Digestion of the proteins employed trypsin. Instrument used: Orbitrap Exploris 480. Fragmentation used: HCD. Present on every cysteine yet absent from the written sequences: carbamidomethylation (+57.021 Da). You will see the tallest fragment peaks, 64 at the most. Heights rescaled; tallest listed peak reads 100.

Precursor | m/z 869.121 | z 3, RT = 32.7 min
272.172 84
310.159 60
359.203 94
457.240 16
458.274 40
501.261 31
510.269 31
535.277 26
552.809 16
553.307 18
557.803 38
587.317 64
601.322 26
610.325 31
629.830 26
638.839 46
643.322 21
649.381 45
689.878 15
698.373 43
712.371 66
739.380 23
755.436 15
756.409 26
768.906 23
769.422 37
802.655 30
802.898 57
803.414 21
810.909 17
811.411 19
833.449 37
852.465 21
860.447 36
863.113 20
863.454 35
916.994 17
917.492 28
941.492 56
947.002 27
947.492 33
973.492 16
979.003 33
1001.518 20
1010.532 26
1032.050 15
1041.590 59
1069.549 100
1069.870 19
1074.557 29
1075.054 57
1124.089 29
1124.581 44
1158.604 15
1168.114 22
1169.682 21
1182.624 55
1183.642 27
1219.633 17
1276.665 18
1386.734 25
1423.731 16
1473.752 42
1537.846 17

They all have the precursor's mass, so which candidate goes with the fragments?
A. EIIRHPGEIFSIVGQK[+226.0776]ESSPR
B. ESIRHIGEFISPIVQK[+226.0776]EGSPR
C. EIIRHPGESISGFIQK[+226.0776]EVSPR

Result: C, EIIRHPGESISGFIQK[+226.0776]EVSPR. How many b and y ions does each candidate match? 5 for A, 9 for B and 22 for C.

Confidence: 90%
Interpreted peaks: 272.172 is y2, 359.203 is y3, 458.274 is y4, 501.261 is b9-18^2, 510.269 is b9^2, 535.277 is y7^2, 557.803 is b10-18^2, 587.317 is y5, 601.322 is b11-18^2, 610.325 is b11^2, 629.830 is b12-18^2, 638.839 is b12^2, 649.381 is b5, 712.371 is b13^2, 768.906 is b14^2, 863.113 is precursor-18^3, 863.454 is precursor-17^3, 941.492 is y6, 979.003 is y16^2, 1001.518 is b9-18, 1069.549 is y7, 1074.557 is b17^2, 1075.054 is b17^2 isotope, 1124.089 is b18^2, 1124.581 is b18^2 isotope, 1158.604 is b19-18^2, 1182.624 is y8, 1219.633 is b11, 1276.665 is b12, 1386.734 is y10, 1423.731 is b13, 1473.752 is y11